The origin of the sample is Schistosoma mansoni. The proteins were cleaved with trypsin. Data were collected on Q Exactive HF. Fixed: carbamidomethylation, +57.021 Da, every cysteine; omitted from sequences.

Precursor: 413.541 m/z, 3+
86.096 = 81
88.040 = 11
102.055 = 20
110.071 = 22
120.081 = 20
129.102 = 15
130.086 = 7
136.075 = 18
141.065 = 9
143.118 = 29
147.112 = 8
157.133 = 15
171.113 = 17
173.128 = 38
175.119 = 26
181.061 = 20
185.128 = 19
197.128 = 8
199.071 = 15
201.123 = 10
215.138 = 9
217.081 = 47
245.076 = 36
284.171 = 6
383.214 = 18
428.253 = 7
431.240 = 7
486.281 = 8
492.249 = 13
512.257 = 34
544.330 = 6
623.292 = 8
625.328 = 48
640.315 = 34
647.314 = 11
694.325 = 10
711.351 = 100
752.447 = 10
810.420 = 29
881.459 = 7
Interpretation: DELAVAQEAHR
Probability correct: 0.99
Modifications: none
Formula: C51H83N17O19
Monoisotopic mass: 1237.6051 Da
Explained intensity: 66%
Cleavages seen: 8 of 10
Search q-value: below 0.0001
Fragment ions: 86.10 -> Imm-L/I; 88.04 -> a1; 102.06 -> Imm-E; 110.07 -> Imm-H; 143.12 -> int(AV-CO); 157.13 -> int(LA-CO); 171.11 -> int(AV); 175.12 -> y1; 185.13 -> int(LA); 217.08 -> a2; 245.08 -> b2; 383.21 -> y3; 512.26 -> y4; 623.29 -> y5-NH3; 640.32 -> y5; 694.33 -> y6-NH3; 711.35 -> y6; 810.42 -> y7; 881.46 -> y8